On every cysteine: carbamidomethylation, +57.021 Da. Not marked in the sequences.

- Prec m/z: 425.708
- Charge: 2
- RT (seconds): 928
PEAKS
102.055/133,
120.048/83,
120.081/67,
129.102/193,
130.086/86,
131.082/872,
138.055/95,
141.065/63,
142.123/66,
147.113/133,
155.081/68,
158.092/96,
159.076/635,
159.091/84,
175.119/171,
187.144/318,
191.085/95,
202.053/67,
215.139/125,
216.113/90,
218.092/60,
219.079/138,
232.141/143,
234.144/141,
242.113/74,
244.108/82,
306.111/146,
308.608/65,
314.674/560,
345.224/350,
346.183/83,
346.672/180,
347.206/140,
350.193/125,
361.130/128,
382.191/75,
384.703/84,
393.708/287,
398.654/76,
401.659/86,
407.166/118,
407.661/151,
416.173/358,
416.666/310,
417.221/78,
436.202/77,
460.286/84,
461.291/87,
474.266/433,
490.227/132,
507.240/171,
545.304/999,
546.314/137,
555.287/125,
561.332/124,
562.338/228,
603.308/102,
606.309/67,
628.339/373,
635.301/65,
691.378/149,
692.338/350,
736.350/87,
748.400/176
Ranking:
#1 SAM[Oxidation]AELGR (0.99)
Chemical formula: C33H59N11O13S; Explained intensity: 53%; Bond coverage: 7 of 7; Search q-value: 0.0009; Precursor neutral mass: 849.401 Da; Order taken from the database: none
Fragment assignments: y1 = 175.119; y2 = 232.141; y3 = 345.224; y4 = 474.266; y5 = 545.304; y6 = 692.338; y6++ = 346.672; y7++ = 382.191; b2 = 159.076; b3 = 306.111; y1-NH3 = 158.092; y6-CH4SO = 628.339; y6-CH4SO++ = 314.674; y7-CH4SO++ = 350.193; b2-H2O = 141.065; b3-CH4SO = 242.113; a2 = 131.082; precursor-CH4SO++ = 393.708; immonium E = 102.055

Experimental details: Source species: Marchantia polymorpha. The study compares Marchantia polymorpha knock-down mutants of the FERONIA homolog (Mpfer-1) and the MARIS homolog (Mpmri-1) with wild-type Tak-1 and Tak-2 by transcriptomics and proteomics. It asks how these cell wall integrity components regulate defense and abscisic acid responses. Sample details: run type: fraction series; material: thallus with rhizoids; pooled conditions: Tak-1, Tak-2, Mpfer-1, Mpmri-1; extract: strong cation exchange fractionation; fraction: SCX fraction 5. The peptides come from proteins digested with trypsin. Spectra were acquired by HCD fragmentation; the instrument was Q Exactive Plus.